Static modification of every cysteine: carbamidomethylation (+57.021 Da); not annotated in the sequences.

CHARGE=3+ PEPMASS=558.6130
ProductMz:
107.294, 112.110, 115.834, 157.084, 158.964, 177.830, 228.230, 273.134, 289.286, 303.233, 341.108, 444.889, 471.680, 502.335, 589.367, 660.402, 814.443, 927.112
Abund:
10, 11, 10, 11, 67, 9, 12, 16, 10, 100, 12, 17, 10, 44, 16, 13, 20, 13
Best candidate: NWQGEEVGNASLTLR
Match probability: 60%
Alternative assignments: something unlisted [40%]
Measured neutral mass: 1672.817 Da
Fragment matches: 502.335 is y4; 589.367 is y5; 660.402 is y6; 814.443 is y8-17; 273.134 is a2

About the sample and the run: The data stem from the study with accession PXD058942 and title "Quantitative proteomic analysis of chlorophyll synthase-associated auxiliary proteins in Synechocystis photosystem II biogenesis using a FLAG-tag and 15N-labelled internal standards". The analysed material came from Synechocystis sp. PCC 6803. The sample: strain: FLAG-ChlG/ΔchlG/ΔhliC; genotype: FLAG-tagged ChlG, chlG deletion, hliC knockout; material: thylakoid membranes; treatment: high light (300 µmol photons m-2 s-1); time: 2 h high light; medium: BG11; extract: anti-FLAG pulldown of FLAG-ChlG complexes. Proteolysis was carried out with trypsin. MS/MS acquired on Q Exactive HF.